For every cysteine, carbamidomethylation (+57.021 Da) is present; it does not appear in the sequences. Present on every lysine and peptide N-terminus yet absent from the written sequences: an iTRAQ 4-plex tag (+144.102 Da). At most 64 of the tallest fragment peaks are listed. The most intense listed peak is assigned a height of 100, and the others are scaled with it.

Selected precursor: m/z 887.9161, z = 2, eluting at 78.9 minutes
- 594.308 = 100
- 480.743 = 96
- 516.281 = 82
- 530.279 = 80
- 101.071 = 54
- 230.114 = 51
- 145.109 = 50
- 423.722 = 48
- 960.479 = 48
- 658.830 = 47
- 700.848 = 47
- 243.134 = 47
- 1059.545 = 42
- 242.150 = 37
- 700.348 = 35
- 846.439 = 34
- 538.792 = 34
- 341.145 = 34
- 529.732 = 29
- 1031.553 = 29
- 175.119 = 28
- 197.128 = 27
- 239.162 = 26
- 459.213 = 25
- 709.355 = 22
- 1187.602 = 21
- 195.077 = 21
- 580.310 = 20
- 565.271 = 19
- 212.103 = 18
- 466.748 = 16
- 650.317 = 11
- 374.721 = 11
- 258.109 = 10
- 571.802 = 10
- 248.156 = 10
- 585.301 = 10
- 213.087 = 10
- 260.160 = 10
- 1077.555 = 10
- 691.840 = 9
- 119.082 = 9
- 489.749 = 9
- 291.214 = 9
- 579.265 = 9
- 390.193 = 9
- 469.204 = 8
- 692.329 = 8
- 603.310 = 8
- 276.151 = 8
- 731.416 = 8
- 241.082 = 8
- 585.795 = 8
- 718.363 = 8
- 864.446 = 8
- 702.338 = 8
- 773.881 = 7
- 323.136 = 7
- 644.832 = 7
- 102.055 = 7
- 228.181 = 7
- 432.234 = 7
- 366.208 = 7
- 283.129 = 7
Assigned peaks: 260.160 [y2], 276.151 [b1], 390.193 [b2], 529.732 [b6^2], 579.265 [b7^2], 242.150 [y2-H2O], 243.134 [y2-NH3], 700.348 [y6-NH3], 459.213 [b3-H3PO4], 731.416 [b4-H3PO4], 846.439 [b5-H3PO4], 960.479 [b6-H3PO4], 480.743 [b6-H3PO4^2], 1059.545 [b7-H3PO4], 530.279 [b7-H3PO4^2], 1187.602 [b8-H3PO4], 594.308 [b8-H3PO4^2], 658.830 [b9-H3PO4^2], 709.355 [b10-H3PO4^2], 248.156 [a1], 212.103 [int(TQ-H2O)], 230.114 [int(TQ)], 258.109 [int(QE)], 101.071 [Imm-Q], 102.055 [Imm-E], 145.109 [cleaved tag]
Proposed peptides:
#1 MNS[Phospho]KDNVQETQI 0.99
Mods: phosphorylation on S3
Elemental formula: C64[13C]6H120N19[15N]2O28PS
Calculated monoisotopic mass: 1773.8212 Da
Precursor mass error: -2.0 ppm
Protein's organism: Mus musculus
Neutral mass: 1773.818 Da
Residues whose order the peaks leave open: S3-N6, Q8-T10, Q11-I12

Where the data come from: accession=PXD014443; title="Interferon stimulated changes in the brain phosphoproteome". The origin of the sample is Mus musculus. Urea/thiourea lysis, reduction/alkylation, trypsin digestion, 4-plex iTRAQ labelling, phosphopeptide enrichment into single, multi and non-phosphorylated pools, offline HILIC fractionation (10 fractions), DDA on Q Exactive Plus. Enzymatic digestion was performed using trypsin.